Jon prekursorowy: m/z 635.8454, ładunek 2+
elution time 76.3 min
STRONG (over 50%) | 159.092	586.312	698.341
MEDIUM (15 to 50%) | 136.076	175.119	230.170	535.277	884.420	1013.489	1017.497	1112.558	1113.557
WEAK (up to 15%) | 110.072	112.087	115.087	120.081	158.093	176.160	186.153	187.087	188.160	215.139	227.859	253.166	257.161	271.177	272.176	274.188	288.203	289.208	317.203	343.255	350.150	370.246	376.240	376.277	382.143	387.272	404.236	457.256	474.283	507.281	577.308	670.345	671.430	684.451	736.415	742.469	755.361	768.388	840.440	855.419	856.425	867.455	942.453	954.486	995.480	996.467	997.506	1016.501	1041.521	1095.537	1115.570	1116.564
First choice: [+229.1629]-SSMYWLRV (confidence 99%)
Chemical formula: C56[13C]4H92N13[15N]O14S | Calculated monoisotopic mass: 1269.6743 Da | Precursor error: +1.6 ppm | Matched intensity: 48% | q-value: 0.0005 | Protein match: Mitochondrial-processing peptidase subunit beta (UQCR-C1, Q9VFF0) | Residues: 463-470 | Taxon: Drosophila melanogaster | Order taken from the database: none
Identified fragments: 112.09 -> imm(R-NH3) | 136.08 -> imm(Y) | 159.09 -> imm(W) | 230.17 -> tag ion | 257.16 -> y2-NH3 | 274.19 -> y2 | 289.21 -> a1 | 317.20 -> b1 | 370.25 -> y3-NH3 | 376.24 -> a2 | 382.14 -> int. SMY | 387.27 -> y3 | 404.24 -> b2 | 507.28 -> a3 | 535.28 -> b3 | 577.31 -> b7 2+ | 670.35 -> a4 | 698.34 -> b4 | 736.42 -> y5 | 856.43 -> a5 | 867.46 -> y6 | 884.42 -> b5 | 954.49 -> y7 | 997.51 -> b6

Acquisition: The sample was sourced from Drosophila melanogaster. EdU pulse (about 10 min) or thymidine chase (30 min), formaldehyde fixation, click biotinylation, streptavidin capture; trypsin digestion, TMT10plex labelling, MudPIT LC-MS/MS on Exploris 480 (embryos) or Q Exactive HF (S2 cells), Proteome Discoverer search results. The sample: extract: iPOND streptavidin pull-down of EdU-labelled nascent chromatin; multiplexed conditions: EdU pulse and thymidine chase replicates. For digestion, trypsin was used. Fragmentation method: HCD.